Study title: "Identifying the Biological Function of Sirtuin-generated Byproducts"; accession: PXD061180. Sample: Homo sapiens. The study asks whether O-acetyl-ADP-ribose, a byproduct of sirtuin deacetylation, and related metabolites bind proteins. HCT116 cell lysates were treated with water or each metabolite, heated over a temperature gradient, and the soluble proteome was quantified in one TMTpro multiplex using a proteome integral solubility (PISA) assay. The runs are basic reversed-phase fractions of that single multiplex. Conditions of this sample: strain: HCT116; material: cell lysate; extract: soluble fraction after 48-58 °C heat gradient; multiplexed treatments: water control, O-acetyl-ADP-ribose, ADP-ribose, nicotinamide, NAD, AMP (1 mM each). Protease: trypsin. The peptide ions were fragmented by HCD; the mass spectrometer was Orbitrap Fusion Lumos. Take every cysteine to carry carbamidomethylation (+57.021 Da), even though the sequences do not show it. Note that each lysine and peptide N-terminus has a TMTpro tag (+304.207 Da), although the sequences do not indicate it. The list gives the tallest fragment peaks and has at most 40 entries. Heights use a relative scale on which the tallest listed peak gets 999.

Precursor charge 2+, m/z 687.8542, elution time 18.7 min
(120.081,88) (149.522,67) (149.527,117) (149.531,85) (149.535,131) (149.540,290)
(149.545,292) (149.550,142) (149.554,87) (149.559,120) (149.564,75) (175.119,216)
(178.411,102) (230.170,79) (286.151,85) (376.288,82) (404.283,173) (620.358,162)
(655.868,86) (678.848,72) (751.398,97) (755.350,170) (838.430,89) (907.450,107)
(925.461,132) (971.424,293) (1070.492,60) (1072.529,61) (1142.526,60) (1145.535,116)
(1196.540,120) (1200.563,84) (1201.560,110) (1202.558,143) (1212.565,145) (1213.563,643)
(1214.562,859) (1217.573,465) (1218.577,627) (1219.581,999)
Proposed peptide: VSEMSSFQR
Probability correct: 99%
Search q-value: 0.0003
Protein match: Fatty acid CoA ligase Acsl3 (ACSL3, O95573)
Protein positions: 398-406
Fragment annotation:
971.424 y8
175.119 y1
404.283 b1
755.350 y6
620.358 b3
925.461 b6
907.450 b6-18
751.398 b4
838.430 b5
120.081 imm. F
286.151 y2-17
376.288 a1
678.848 p-18(2+)
1072.529 b7